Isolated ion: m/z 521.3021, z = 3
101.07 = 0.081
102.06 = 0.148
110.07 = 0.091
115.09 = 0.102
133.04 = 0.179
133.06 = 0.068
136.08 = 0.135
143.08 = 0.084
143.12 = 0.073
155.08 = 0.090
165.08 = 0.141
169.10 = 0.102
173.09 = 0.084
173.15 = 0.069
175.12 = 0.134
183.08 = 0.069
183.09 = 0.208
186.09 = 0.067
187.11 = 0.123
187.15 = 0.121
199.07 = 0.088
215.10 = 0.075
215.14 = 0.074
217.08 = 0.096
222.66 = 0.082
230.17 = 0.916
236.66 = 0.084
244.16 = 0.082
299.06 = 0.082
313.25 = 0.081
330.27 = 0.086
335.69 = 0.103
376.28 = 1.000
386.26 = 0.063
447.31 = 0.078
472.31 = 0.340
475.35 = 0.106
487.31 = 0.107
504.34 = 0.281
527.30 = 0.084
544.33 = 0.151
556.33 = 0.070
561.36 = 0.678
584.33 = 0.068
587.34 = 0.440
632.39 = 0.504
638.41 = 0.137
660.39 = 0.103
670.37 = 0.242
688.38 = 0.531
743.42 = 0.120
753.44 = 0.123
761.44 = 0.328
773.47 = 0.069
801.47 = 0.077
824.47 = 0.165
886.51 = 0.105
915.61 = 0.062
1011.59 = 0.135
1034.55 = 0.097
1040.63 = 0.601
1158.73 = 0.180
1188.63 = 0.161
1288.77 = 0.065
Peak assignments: 376.28: y_1+, 230.17: cleaved tag, 561.36: y_3+, 688.38: b_4+, 632.39: y_4+, 587.34: b_3+, 472.31: b_2+, 761.44: y_5+, 504.34: y_2+, 670.37: b_4-H2O+, 544.33: y_3-NH3+, 102.06: imm. E, 187.15: internal-TI-CO, 743.42: y_5-H2O+, 487.31: y_2-NH3+, 660.39: a_4+, 335.69: b_4-H2O++, 217.08: internal-DT, 199.07: internal-DT-H2O, 236.66: b_2++, 244.16: y_2-NH3++, 101.07: imm. Q, 801.47: b_5+, 215.14: internal-TI, 773.47: a_5+, 186.09: internal-GQ
Proposed peptide: NK[TMT6plex]DTIEAGQK[TMT6plex], confident, 99%
Modified residues: a TMT 6/10/11-plex tag on K2 and a TMT 6/10/11-plex tag on K10; Formula: C61[13C]8H118N16[15N]2O22; Monoisotopic mass: 1560.8877 Da; Mass error: -2.1 ppm; Bonds covered: 8 of 9; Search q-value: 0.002; Species: Cupriavidus necator; Observed mass: 1560.884 Da; Residues the ladder does not order: N1-K2

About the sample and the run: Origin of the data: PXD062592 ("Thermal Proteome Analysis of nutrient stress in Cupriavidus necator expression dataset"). The sample was sourced from Cupriavidus necator H16. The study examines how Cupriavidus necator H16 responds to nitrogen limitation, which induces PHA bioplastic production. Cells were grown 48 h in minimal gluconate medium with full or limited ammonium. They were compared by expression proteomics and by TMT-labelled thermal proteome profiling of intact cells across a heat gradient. Sample details: strain: H16; material: cells. Digestion protease: trypsin. Instrument used: Q Exactive. Fragment peaks have been charge-reduced to 1+ wherever their charge could be determined.